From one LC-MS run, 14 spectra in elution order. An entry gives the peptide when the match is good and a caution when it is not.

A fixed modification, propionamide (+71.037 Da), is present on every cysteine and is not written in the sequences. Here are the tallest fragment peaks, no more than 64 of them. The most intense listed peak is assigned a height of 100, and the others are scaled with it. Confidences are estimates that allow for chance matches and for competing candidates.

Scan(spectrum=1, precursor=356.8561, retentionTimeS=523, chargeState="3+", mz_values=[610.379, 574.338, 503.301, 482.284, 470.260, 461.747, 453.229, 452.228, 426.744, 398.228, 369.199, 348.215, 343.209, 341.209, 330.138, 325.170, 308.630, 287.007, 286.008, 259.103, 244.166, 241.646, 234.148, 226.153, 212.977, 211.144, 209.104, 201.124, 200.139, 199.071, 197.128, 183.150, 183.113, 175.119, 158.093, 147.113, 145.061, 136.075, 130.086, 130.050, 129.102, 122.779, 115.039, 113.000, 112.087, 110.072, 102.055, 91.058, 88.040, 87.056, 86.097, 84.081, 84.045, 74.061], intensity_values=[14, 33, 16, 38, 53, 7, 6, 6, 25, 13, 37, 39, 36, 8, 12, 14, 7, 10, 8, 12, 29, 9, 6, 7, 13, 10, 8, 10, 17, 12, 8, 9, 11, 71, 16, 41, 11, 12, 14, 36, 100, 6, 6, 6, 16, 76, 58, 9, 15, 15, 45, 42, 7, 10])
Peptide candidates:
1) (+42.01)-SSGNAKIGHR (99%)
Fragment ions: 84.081 immonium K-NH3, 86.097 immonium L/I, 87.056 immonium N, 102.055 a1, 110.072 immonium H, 112.087 immonium R-NH3, 130.050 b1, 145.061 internal SG, 158.093 y1-NH3, 175.119 y1, 199.071 b2-H2O, 200.139 internal AK, 241.646 y4^2, 259.103 internal SGN, 341.209 y6^2, 369.199 y3, 426.744 y8^2, 461.747 y9-NH3^2, 470.260 y9^2, 482.284 y4, 610.379 y5

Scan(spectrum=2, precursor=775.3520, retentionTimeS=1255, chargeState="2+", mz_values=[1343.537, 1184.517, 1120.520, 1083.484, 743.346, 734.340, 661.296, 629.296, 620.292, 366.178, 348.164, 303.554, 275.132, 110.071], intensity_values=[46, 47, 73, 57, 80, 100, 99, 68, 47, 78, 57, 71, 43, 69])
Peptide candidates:
1) EVHTQAENAEFM(+15.99)K (90%)
Fragment ions: 110.071 immonium H, 348.164 b3-H2O, 366.178 b3, 629.296 y11-CH4SO^2, 661.296 y11^2, 1083.484 y9, 1120.520 y10-CH4SO, 1184.517 y10

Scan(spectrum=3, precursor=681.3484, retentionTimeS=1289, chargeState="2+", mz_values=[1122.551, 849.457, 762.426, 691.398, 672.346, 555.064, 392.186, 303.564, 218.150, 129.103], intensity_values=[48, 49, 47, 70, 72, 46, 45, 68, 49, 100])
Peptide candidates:
1) (-17.03)-QKGDTSASTTALAK (90%)
Fragment ions: 218.150 y2, 691.398 y7, 762.426 y8, 849.457 y9, 1122.551 y12

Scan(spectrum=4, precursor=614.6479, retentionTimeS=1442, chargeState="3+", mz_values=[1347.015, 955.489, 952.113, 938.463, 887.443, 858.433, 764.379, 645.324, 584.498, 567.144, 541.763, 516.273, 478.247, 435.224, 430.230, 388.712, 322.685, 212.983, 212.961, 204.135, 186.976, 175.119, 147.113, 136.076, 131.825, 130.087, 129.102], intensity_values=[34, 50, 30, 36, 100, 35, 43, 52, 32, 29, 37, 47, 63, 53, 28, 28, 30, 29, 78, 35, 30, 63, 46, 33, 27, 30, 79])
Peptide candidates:
1) (-17.03)-QGHRPLSQPNVESGPAGK (90%)
Fragment ions: 129.102 y1-H2O, 130.087 y1-NH3, 147.113 y1, 204.135 y2, 435.224 b8-H2O^2, 478.247 y10^2, 516.273 y6, 645.324 y7, 858.433 y9, 887.443 b8, 938.463 y10-NH3, 955.489 y10

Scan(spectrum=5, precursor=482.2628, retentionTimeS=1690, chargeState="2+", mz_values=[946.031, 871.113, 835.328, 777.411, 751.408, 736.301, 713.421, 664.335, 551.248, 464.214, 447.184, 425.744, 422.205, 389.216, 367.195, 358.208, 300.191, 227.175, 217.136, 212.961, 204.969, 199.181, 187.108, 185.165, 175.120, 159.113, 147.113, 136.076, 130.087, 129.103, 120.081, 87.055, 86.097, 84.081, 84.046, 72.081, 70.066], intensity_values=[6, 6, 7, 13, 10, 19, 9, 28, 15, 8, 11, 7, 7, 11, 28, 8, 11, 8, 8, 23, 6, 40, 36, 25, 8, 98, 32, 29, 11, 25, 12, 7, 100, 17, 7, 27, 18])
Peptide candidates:
1) SVLLEM(+15.99)QK (99%)
Fragment ions: 72.081 immonium V, 84.046 immonium E-H2O, 84.081 immonium K-NH3, 86.097 immonium L/I, 129.103 y1-H2O, 130.087 y1-NH3, 147.113 y1, 159.113 a2, 187.108 b2, 199.181 internal LL-CO, 227.175 internal LL, 300.191 b3, 358.208 y3-CH4SO, 389.216 y6^2, 422.205 y3, 551.248 y4, 664.335 y5, 713.421 y6-CH4SO, 777.411 y6

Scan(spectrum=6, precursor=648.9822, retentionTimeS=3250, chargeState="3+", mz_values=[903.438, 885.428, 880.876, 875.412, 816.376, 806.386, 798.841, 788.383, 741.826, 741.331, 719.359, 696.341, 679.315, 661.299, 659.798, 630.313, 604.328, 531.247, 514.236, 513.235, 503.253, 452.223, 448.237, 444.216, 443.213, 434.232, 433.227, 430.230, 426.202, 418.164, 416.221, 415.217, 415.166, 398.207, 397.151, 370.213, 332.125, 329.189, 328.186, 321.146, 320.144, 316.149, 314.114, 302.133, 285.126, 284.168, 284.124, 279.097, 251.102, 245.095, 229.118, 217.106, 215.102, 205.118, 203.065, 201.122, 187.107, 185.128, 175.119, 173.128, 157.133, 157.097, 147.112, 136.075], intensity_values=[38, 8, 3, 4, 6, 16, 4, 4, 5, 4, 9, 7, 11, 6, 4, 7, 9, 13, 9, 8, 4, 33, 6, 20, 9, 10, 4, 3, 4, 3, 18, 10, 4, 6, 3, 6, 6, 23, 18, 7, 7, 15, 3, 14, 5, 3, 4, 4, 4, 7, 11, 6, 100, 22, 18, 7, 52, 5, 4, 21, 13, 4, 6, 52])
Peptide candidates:
1) SIPM(+15.99)STVFYPSDGVATEK (90%)
Fragment ions: 136.075 immonium Y, 147.112 y1, 173.128 a2, 201.122 b2, 284.124 internal ATE-H2O, 302.133 internal ATE, 314.114 internal PM(+15.99)S-H2O, 332.125 internal PM(+15.99)S, 430.230 y4-H2O, 443.213 y9-H2O^2, 448.237 y4, 452.223 y9^2, 514.236 b5-H2O, 604.328 y6, 719.359 y7, 788.383 y8-H2O, 806.386 y8, 885.428 y9-H2O, 903.438 y9

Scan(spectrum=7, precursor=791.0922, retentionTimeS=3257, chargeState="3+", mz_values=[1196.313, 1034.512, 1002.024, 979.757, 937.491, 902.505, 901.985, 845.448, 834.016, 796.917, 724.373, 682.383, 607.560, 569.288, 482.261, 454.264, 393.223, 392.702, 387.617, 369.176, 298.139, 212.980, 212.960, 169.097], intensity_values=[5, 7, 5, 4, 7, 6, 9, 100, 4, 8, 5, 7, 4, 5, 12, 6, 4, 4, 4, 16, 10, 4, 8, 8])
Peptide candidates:
1) LSPAEALPPVSQGGADKAPELPAR (60%)
Fragment ions: 169.097 internal PA, 298.139 internal PAE, 369.176 internal PAEA, 482.261 internal PAEAL, 569.288 b6, 796.917 y16^2, 901.985 y18^2, 1002.024 y20^2

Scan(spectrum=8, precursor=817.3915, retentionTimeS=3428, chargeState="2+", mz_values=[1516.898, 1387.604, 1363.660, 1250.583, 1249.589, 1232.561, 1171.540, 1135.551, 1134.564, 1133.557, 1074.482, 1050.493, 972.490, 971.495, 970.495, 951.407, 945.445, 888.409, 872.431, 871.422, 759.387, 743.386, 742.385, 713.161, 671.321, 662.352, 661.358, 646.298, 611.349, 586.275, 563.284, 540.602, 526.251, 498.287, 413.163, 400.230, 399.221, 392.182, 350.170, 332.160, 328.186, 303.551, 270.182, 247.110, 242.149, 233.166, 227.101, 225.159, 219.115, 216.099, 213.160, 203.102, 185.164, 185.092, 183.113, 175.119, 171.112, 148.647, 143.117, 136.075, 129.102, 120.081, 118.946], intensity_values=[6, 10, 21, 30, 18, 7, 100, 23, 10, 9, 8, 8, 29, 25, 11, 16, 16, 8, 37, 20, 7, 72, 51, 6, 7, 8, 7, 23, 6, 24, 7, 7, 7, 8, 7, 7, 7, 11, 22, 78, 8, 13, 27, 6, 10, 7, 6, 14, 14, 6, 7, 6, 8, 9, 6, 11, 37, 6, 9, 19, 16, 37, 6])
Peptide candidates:
1) TTFLPEGELPECAR (90%)
Fragment ions: 120.081 immonium F, 175.119 y1, 185.092 b2-H2O, 203.102 b2, 332.160 b3-H2O, 350.170 b3, 413.163 internal PEGE, 526.251 internal PEGEL, 586.275 y10^2, 646.298 y5, 759.387 y6, 945.445 y8, 970.495 b9-H2O, 1074.482 y9, 1171.540 y10
Apparently also in the isolation window: VAVLDYVEPSPQGTR/2 at m/z 815.93, with 171.112 b2, 270.182 b3, 661.358 b6, 742.385 y7, 871.422 y8, 1133.557 y10

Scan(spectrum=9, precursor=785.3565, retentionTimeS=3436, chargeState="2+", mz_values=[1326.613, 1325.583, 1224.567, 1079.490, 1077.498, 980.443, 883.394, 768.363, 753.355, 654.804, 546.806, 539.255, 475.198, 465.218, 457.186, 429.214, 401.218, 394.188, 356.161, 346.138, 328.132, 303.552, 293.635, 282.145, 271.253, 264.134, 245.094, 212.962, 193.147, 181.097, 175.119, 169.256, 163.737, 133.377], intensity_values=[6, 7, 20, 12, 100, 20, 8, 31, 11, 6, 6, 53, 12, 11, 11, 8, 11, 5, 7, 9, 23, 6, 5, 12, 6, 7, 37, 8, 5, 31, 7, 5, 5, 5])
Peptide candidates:
1) M(+15.99)PTFPPDYGFPER (99%)
Fragment ions: 175.119 y1, 181.097 b2-CH4SO, 245.094 b2, 282.145 b3-CH4SO, 328.132 b3-H2O, 346.138 b3, 401.218 y3, 429.214 b4-CH4SO, 475.198 b4-H2O, 539.255 y9^2, 654.804 y11-NH3^2, 753.355 precursor-CH4SO^2, 768.363 y6, 883.394 y7, 980.443 y8, 1077.498 y9, 1224.567 y10

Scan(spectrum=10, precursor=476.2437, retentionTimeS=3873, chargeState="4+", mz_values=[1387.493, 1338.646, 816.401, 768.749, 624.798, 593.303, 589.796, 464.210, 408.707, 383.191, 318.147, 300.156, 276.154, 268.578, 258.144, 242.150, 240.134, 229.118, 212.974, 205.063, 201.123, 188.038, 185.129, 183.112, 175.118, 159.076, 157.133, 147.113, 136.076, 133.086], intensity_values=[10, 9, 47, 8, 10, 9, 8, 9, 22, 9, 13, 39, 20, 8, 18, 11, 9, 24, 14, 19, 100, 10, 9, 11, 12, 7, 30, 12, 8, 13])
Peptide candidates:
1) DLAIQLGM(+15.99)LDPAEKDEK (90%)
Fragment ions: 147.113 y1, 157.133 internal LA-CO, 185.129 internal LA, 201.123 a2, 205.063 internal GM(+15.99), 229.118 b2, 242.150 internal IQ, 258.144 y2-H2O, 276.154 y2, 300.156 b3, 318.147 internal LGM(+15.99), 408.707 y7^2, 624.798 y11^2, 816.401 y7

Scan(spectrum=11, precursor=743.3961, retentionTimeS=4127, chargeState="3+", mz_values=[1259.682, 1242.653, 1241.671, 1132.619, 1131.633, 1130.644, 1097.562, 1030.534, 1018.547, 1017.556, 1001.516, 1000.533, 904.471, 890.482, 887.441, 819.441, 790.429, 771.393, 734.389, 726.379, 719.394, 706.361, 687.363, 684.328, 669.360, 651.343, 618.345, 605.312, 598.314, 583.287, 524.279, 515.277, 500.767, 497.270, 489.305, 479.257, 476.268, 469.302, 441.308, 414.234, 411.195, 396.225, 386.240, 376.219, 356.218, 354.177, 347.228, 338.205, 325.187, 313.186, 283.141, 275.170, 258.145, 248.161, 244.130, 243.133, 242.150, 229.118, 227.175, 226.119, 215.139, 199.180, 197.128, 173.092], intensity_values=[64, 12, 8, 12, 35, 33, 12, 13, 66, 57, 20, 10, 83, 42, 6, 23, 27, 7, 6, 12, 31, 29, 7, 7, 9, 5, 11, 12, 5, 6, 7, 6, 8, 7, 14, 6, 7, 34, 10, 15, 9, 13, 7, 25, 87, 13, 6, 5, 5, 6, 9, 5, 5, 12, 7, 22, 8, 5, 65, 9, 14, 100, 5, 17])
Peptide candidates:
1) TAAGLTTAGPQQIQALTEEVTK (99%)
Fragment ions: 173.092 b2, 226.119 b3-H2O, 242.150 internal AGL, 244.130 b3, 248.161 y2, 283.141 b4-H2O, 313.186 internal IQA, 347.228 y3, 354.177 internal PQQ, 386.240 a5, 396.225 b5-H2O, 411.195 internal GPQQ, 414.234 b5, 476.268 y4, 497.270 b6-H2O, 500.767 y9-H2O^2, 515.277 b6, 598.314 b7-H2O, 605.312 y5, 669.360 b8-H2O, 687.363 b8, 706.361 y6, 726.379 b9-H2O, 734.389 y13-NH3^2, 819.441 y7, 890.482 y8, 1000.533 y9-H2O, 1001.516 y9-NH3, 1018.547 y9, 1097.562 b12, 1131.633 y10, 1241.671 y11-H2O, 1242.653 y11-NH3, 1259.682 y11
Apparently also in the isolation window: IIELLNATELTQK/2 at m/z 743.43, with 227.175 b2, 275.170 y2, 356.218 b3, 376.219 y3, 469.302 b4, 489.305 y4, 618.345 y5, 719.394 y6, 790.429 y7, 904.471 y8, 1017.556 y9, 1130.644 y10

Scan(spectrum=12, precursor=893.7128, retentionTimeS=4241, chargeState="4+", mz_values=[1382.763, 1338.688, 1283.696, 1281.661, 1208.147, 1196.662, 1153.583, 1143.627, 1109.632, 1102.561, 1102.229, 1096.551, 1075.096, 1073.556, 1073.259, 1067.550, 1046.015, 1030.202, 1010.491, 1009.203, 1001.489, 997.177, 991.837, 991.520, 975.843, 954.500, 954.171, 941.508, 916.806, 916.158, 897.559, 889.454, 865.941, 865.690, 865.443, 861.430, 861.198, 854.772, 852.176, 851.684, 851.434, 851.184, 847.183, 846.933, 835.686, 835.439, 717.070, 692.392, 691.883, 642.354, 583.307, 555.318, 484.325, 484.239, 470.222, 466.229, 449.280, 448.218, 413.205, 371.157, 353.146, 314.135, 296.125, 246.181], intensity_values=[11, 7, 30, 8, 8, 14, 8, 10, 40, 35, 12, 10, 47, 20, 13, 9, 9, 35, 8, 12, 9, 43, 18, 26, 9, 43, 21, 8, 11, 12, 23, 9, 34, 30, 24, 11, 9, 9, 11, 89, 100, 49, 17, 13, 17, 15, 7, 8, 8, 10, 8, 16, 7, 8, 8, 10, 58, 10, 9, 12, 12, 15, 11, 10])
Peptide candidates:
1) IGPSEVENALM(+15.99)EHPAVVETAVVSSPDPIRGEVVK (99%)
Fragment ions: 246.181 y2, 296.125 internal PSE-H2O, 314.135 internal PSE, 371.157 internal GPSE, 413.205 internal PSEV, 449.280 y8^2, 466.229 b5-H2O, 484.239 b5, 555.318 y10^2, 583.307 b6, 642.354 y12^2, 691.883 y13^2, 717.070 y21^3, 851.184 y32^4, 851.434 y32^4 isotope, 851.684 y32^4 2nd isotope, 854.772 y24^3, 865.443 y33^4, 865.690 y33^4 isotope, 865.941 y33^4 2nd isotope, 889.454 precursor-NH3^4, 897.559 y8, 916.158 y26^3, 941.508 y18^2, 954.171 y27^3, 954.500 y27^3 isotope, 997.177 y28^3, 1001.489 b19-H2O^2, 1010.491 b19^2, 1030.202 y29^3, 1046.015 b20^2, 1075.096 y21^2, 1102.229 y31^3, 1102.561 y31^3 isotope, 1109.632 y10, 1143.627 y22^2, 1153.583 y33^3, 1196.662 y11, 1208.147 y23^2, 1281.661 y24^2, 1283.696 y12, 1382.763 y13

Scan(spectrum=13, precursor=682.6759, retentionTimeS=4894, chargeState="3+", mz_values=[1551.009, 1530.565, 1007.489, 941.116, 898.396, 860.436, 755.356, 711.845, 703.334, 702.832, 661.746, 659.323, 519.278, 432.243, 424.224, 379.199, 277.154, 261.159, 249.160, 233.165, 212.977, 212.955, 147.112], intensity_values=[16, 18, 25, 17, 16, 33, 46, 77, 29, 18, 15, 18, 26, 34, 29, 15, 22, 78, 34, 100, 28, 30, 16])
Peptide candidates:
1) LFYLSPGNFFFGHSPTSK (99%)
Fragment ions: 147.112 y1, 233.165 a2, 249.160 internal YL-CO, 261.159 b2, 277.154 internal YL, 424.224 b3, 432.243 y4, 519.278 y5, 702.832 y13-H2O^2, 703.334 y13-NH3^2, 711.845 y13^2, 755.356 y14^2, 860.436 y8, 1007.489 y9

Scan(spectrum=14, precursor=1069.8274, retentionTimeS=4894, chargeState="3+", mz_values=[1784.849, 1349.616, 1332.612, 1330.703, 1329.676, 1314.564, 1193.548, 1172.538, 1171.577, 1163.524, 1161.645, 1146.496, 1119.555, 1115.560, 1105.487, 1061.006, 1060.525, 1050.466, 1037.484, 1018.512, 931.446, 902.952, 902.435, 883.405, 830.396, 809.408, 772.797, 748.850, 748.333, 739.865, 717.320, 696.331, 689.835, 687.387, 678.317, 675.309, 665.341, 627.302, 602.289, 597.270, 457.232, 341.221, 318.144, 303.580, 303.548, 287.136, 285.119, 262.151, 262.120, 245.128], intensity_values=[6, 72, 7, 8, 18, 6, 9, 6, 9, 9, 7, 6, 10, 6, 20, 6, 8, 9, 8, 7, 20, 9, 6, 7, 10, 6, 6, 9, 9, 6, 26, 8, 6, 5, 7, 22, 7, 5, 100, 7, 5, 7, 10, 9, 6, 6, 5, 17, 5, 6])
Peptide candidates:
1) STFFNVLTNSQASAENFPFCTIDPNESR (90%)
Fragment ions: 245.128 y2-NH3, 262.120 internal FN, 262.151 y2, 287.136 internal SQA, 318.144 b3-H2O, 597.270 b5, 602.289 y5, 675.309 y11^2, 678.317 b6-H2O, 696.331 b6, 717.320 y6, 748.333 internal PFCTID, 748.850 y12^2, 809.408 b7, 830.396 y7, 931.446 y8, 1105.487 y9, 1332.612 y11-NH3, 1349.616 y11

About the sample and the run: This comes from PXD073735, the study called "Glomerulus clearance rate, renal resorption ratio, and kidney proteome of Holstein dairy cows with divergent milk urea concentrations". Species of origin: Bos taurus. The proteins had been digested by trypsin. What were the spectra measured on? Q Exactive HF.